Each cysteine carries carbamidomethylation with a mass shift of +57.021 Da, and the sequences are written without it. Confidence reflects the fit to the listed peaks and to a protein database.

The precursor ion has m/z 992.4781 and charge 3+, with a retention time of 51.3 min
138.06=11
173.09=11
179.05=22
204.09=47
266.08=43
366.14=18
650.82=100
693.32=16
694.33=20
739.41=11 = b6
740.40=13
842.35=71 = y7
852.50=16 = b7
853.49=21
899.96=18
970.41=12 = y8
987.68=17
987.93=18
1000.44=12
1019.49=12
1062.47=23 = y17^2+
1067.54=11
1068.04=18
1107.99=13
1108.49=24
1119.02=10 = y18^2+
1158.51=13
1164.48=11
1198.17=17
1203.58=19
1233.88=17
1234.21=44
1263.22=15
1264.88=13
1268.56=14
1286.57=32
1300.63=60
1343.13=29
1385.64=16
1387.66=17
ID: QQQQLLIQQ(deam)QQQQQQQQPQQ(deam)NHMS
Conf.: unlikely
Competing matches: QQQQLLIQQQQQQQ(deam)QQQPQQN(deam)HMS - unlikely; QQQQLLIQQQQQQ(deam)QQQQPQQN(deam)HMS - unlikely; QQQQLLIQQQ(deam)QQQQQQQPQQN(deam)HMS - unlikely
Measured neutral mass: 2974.412 Da

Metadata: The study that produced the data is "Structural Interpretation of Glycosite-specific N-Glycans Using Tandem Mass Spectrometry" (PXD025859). Cleavage enzyme: trypsin. The spectra come from Orbitrap Fusion Lumos, and fragmentation was by HCD.